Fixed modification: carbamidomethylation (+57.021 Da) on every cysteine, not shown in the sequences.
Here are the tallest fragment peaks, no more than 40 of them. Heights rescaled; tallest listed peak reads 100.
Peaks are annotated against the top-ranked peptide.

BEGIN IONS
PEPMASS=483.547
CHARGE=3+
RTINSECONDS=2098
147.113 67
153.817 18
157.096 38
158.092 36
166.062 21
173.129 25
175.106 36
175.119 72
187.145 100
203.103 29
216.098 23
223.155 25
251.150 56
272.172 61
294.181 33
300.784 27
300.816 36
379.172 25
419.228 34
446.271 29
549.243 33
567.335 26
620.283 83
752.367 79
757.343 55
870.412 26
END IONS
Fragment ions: 158.092 (y1-NH3), 175.106 (a2), 175.119 (y1), 203.103 (b2), 379.172 (y6^2), 549.243 (y4), 620.283 (y5), 757.343 (y6)
Proposed sequence: TTNDM(+15.99)IHAENMR (confidence 99%)
Modifications: oxidation on M5
Matched intensity: 34%
Cleavages seen: 5 of 11
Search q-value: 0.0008
Protein match: Moesin (Msn, O35763)
Species: Rattus norvegicus
Order taken from the database: N3-I6, E9-M11

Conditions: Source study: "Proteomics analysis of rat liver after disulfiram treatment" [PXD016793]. Taxon: Rattus norvegicus. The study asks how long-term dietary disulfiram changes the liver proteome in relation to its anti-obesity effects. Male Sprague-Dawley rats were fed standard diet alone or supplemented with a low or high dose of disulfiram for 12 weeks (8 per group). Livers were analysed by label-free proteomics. Sample conditions: strain: Sprague-Dawley; material: liver; treatment: disulfiram; dose: 100 mg/kg body weight; medium: standard diet; time: 12 weeks. Peptides were produced with trypsin as the protease. The instrument in this experiment was Q Exactive; ions were fragmented by HCD.